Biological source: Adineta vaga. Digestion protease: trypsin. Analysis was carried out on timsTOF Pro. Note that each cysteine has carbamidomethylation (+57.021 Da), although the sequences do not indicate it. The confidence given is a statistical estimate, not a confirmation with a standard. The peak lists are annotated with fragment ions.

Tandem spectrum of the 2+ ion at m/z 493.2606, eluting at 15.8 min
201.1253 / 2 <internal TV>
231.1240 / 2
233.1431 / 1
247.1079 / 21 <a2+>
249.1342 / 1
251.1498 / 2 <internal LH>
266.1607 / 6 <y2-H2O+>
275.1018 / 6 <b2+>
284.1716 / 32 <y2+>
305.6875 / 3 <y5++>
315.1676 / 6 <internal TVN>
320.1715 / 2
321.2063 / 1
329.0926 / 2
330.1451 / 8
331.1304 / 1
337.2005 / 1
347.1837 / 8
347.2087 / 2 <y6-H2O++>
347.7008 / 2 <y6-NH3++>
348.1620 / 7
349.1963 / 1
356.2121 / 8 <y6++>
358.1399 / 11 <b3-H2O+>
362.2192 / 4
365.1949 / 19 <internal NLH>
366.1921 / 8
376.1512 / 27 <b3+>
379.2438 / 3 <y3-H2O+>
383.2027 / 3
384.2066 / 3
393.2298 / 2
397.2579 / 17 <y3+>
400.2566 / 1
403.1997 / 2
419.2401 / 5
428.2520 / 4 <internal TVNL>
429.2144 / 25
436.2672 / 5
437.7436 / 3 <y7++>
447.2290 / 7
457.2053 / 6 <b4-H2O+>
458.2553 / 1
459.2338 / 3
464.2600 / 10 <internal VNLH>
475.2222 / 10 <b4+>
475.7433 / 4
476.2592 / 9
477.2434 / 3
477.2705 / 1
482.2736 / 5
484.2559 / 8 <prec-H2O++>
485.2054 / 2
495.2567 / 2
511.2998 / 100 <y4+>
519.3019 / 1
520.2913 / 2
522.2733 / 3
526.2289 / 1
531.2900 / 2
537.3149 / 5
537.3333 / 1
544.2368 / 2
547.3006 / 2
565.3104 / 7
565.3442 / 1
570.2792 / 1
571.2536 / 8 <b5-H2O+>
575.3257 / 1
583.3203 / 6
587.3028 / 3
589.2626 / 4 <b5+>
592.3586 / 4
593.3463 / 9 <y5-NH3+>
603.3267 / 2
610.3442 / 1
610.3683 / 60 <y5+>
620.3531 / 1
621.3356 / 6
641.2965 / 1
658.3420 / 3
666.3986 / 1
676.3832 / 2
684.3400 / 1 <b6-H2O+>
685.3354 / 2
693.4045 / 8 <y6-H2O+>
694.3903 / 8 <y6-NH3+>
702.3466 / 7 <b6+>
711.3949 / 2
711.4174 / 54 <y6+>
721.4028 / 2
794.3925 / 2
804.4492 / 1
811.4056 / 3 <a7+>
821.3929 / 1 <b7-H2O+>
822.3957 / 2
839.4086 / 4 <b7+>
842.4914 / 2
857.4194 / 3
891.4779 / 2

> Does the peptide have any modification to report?
Yes. Modification entry: cyclisation to pyroglutamate on the N-terminus.

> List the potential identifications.
  [Glu->pyro-Glu]-EYTVNLHK (very likely, 90%)